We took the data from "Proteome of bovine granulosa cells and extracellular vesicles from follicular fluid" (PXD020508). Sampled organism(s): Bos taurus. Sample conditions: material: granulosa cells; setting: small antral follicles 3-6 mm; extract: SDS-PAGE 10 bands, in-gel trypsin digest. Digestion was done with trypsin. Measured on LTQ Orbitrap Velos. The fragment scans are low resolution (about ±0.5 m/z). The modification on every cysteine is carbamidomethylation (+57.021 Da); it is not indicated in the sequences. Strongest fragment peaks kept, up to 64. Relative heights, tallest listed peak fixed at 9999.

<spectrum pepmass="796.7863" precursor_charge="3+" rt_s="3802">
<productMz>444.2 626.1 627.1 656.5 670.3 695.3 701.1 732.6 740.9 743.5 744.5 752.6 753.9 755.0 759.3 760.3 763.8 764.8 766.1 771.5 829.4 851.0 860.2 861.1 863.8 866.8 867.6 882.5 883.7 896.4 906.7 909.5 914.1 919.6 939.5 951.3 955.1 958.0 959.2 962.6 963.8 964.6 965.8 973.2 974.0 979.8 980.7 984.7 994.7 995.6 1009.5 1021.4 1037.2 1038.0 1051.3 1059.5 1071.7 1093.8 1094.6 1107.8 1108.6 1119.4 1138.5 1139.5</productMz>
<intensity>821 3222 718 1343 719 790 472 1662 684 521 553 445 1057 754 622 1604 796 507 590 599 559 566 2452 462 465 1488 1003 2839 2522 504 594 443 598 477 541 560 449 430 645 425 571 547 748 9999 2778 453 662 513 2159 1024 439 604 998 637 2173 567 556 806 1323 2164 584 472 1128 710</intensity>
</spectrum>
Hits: {"TWRPEEPIEVIRPEIAALIR": "99%"}
PTMs: none; Chemical formula: C109H178N30O30; Calculated mass: 2387.3325 Da; Error: +1.9 ppm; Bond coverage: 9 of 19; From protein: Probable glutathione peroxidase 8 (GPX8, Q2NL01); Species: Bos taurus; Order not fixed by the main ion series: T1-R3, P4-E5, E6-P7, V10-R12, P13-E14, I15-A17
Explained peaks: 444.2: b3, 626.1: y11++, 656.5: y6, 670.3: b5, 753.9: b12++, 860.2: y15++, 866.8: b14++, 882.5: y8, 896.4: b7, 973.2: y17++, 994.7: b17++, 1009.5: b8, 1051.3: y18++ or b18++, 1107.8: b19++, 1138.5: b9, 1139.5: b9 M+1